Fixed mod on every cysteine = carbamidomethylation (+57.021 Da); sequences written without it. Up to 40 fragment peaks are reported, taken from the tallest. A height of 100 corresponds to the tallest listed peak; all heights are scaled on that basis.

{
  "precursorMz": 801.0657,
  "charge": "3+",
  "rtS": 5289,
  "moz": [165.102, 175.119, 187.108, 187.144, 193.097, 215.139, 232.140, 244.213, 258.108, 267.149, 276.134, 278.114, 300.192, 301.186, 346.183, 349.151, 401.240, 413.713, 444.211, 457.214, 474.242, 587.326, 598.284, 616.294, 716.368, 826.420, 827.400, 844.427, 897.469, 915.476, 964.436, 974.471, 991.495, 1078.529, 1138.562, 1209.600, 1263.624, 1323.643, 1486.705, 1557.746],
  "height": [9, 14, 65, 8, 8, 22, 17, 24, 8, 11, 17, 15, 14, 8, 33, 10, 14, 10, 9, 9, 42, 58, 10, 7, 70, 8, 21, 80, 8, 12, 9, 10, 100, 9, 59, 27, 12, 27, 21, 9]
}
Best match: SVITGGIDTAYNAFFQELQNGR
Estimated confidence: confident
Modifications: none; Chemical formula: C106H161N29O35; Monoisotopic mass: 2400.1710 Da; Mass error: +1.8 ppm; Explained intensity: 79%; Cleavages seen: 15 of 21; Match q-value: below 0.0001; From protein: Tubulin alpha chain (A-TUB, P31017); Location: 45-66; Order taken from the database: S1-V2, G5-A10
Peak identities: 991.495 (y_8), 716.368 (y_6), 187.108 (b_2), 1138.562 (y_9), 587.326 (y_5), 474.242 (y_4), 346.183 (y_3), 1209.600 (y_10), 1323.643 (y_11), 215.139 (internal-IT), 827.400 (y_7-NH3), 1486.705 (y_12), 232.140 (y_2), 276.134 (internal-FQ), 278.114 (internal-YN), 300.192 (b_3), 401.240 (b_4), 175.119 (y_1), 915.476 (b_10), 1263.624 (b_13), 413.713 (y_7-H2O++), 974.471 (y_8-NH3), 349.151 (internal-AYN), 1557.746 (b_15), 457.214 (y_4-NH3), 897.469 (b_10-H2O), 258.108 (internal-QE), 187.144 (internal-IT-CO)

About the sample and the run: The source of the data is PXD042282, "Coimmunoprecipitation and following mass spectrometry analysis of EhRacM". The sample originates from Entamoeba histolytica HM-1:IMSS. Proteolytic enzyme: trypsin. Instrument | Orbitrap Fusion Lumos.